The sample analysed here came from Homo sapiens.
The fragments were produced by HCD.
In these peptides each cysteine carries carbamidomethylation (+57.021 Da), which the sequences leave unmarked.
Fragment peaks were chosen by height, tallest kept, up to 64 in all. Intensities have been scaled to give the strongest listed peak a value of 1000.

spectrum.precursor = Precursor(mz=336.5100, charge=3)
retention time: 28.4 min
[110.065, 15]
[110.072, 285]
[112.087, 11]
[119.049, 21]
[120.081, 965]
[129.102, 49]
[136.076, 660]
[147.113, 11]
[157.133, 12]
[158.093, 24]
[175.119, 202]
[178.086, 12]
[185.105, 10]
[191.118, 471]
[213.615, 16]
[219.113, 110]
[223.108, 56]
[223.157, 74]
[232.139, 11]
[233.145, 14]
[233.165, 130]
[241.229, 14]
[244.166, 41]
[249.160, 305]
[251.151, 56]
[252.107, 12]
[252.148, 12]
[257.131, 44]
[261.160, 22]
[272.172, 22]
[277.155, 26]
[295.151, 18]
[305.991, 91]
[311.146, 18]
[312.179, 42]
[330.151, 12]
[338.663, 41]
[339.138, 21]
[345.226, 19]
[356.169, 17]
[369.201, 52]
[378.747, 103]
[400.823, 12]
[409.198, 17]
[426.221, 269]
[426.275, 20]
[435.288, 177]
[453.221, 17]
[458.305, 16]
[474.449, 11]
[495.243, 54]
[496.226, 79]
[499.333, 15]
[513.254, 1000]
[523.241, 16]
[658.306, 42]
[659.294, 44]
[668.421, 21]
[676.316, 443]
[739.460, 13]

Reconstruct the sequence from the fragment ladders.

The neutral mass of the precursor (m/z 336.5100, 3+) is 1006.508 Da.

y ions in order from the C-terminus, measured from water plus a proton (19.018):
y1 175.119: +156.101 = R
y2 312.179: +137.060 = H
y3 369.201: +57.022 = G
y4 426.221: +57.020 = G
y5 513.254: +87.033 = S
y6 676.316: +163.062 = Y
Interval from the last y ion to the full peptide (MH+): 331.20 = a stretch that the mass alone does not identify

Result: {331.20}YSGGHR, incomplete where a mass is shown.

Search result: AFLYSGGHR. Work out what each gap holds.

331.20 Da is AFL, whose residues add up to 331.190.
Peptide mass: 1006.498 Da (calculated).

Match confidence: 0.90
Ions assigned: imm. H = 110.072, imm. R-NH3 = 112.087, imm. F = 120.081, imm. Y = 136.076, y(1)-NH3 = 158.093, y(1) = 175.119, y(3)++ = 185.105, a(2) = 191.118, y(4)++ = 213.615, b(2) = 219.113, internal FL-CO = 233.165, internal LY-CO = 249.160, y(5)++ = 257.131, internal FL = 261.160, internal LY = 277.155, y(2)-NH3 = 295.151, y(2) = 312.179, y(6)-NH3++ = 330.151, y(6)++ = 338.663, y(3) = 369.201, y(4)-NH3 = 409.198, y(4) = 426.221, y(5)-H2O = 495.243, y(5)-NH3 = 496.226, y(5) = 513.254, y(6)-H2O = 658.306, y(6)-NH3 = 659.294, y(6) = 676.316